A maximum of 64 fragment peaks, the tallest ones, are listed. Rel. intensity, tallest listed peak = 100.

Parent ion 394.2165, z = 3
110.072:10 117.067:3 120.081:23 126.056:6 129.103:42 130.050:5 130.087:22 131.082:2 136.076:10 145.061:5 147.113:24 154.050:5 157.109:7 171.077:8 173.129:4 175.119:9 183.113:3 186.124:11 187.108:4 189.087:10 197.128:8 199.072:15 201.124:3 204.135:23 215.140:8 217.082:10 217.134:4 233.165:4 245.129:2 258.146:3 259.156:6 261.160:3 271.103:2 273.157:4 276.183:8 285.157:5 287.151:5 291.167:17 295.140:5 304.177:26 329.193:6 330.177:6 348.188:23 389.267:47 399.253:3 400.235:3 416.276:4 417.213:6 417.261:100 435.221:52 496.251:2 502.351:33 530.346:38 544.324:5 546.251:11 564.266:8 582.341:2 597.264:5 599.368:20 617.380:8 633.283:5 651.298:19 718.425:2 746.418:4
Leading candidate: RFLLSESGSGK
Certainty: very high, 99%
Modifications: none; Molecular formula: C51H85N15O17; Error: +2.4 ppm; Explained intensity: 84%; Bond coverage: 9 of 10; Source protein: Hexokinase-1 (HK1, P19367); Taxon: Homo sapiens; Neutral mass: 1179.628 Da; Order taken from the database: R1-F2
Interpreted peaks: int. SG-CO 117.067, imm F 120.081, y1-H2O 129.103, y1-NH3 130.087, int. SG 145.061, y1 147.113, int. LS-CO 173.129, int. LS-H2O 183.113, y2-H2O 186.124, y2-NH3 187.108, int. SE-CO 189.087, int. SE-H2O 199.072, int. LS 201.124, y2 204.135, int. SE 217.082, int. FL-CO 233.165, int. FL 261.160, y3-H2O 273.157, a2 276.183, b2-NH3 287.151, y3 291.167, b2 304.177, y4-H2O 330.177, y4 348.188, a3 389.267, b3-H2O 399.253, b3-NH3 400.235, y5-H2O 417.213, b3 417.261, y5 435.221, a4 502.351, b4 530.346, y6-H2O 546.251, y6 564.266, b5-H2O 599.368, b5 617.380, y7-H2O 633.283, y7 651.298, a6 718.425, b6 746.418

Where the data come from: The sample comes from Homo sapiens. Peptide fragmentation: HCD.